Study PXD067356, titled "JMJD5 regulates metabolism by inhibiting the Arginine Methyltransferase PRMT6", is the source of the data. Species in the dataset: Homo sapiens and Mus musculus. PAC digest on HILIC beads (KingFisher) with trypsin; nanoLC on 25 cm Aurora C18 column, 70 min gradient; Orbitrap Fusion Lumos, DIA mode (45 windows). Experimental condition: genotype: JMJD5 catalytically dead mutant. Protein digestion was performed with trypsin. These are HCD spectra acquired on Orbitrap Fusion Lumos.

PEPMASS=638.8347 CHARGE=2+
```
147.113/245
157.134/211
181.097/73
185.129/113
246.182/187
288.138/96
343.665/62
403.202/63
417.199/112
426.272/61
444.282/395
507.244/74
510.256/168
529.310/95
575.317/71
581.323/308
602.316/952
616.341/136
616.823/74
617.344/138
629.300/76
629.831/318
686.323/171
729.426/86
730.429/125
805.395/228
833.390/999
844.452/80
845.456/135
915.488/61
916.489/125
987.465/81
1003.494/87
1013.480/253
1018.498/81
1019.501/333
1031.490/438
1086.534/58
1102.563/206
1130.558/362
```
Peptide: DRTQQGFPTVK
Confidence: 0.99
Formula: C55H89N17O18; Explained intensity: 58%; Cleavages seen: 6 of 10; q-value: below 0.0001; Observed mass: 1275.655 Da
Fragment assignments: 147.113 [y1], 246.182 [y2], 444.282 [y4], 581.323 [y10^2], 629.300 [b5], 686.323 [b6], 343.665 [b6^2], 833.390 [b7], 417.199 [b7^2], 1031.490 [b9], 1130.558 [b10], 426.272 [y4-H2O], 1013.480 [b9-H2O], 507.244 [b9-H2O^2], 805.395 [a7], 1003.494 [a9], 1102.563 [a10], 629.831 [precursor-H2O^2]